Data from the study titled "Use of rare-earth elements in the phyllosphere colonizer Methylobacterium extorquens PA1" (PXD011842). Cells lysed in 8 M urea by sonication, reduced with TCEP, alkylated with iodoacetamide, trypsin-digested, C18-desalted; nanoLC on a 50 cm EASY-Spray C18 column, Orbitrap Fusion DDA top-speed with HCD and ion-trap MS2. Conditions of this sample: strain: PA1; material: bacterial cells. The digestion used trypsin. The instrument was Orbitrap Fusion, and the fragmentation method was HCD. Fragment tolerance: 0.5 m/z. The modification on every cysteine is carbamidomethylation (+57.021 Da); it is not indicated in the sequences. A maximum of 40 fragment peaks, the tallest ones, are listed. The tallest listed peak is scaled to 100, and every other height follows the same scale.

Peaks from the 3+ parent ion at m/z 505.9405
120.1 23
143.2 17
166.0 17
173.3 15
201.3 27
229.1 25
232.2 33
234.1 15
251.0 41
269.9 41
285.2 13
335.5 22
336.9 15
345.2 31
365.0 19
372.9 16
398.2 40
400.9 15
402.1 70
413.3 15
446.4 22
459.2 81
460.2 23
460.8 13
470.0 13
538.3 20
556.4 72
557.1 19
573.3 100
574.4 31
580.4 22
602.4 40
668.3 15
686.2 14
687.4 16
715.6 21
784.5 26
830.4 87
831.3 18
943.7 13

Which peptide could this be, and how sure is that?
LHFGFLDLNGGLGR
Est. probability: 0.99

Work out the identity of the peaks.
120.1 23 imm(F)
143.2 17 none
166.0 17 none
173.3 15 y3++
201.3 27 none
229.1 25 none
232.2 33 y2
234.1 15 none
251.0 41 b2
269.9 41 none
285.2 13 none
335.5 22 none
336.9 15 none
345.2 31 y3
365.0 19 none
372.9 16 none
398.2 40 b3
400.9 15 none
402.1 70 y4
413.3 15 none
446.4 22 none
459.2 81 y5
460.2 23 y5 iso1
460.8 13 none
470.0 13 none
538.3 20 none
556.4 72 none
557.1 19 none
573.3 100 y6
574.4 31 y6 iso1
580.4 22 none
602.4 40 b5
668.3 15 none
686.2 14 y7
687.4 16 a6
715.6 21 none
784.5 26 none
830.4 87 b7
831.3 18 b7 iso1
943.7 13 none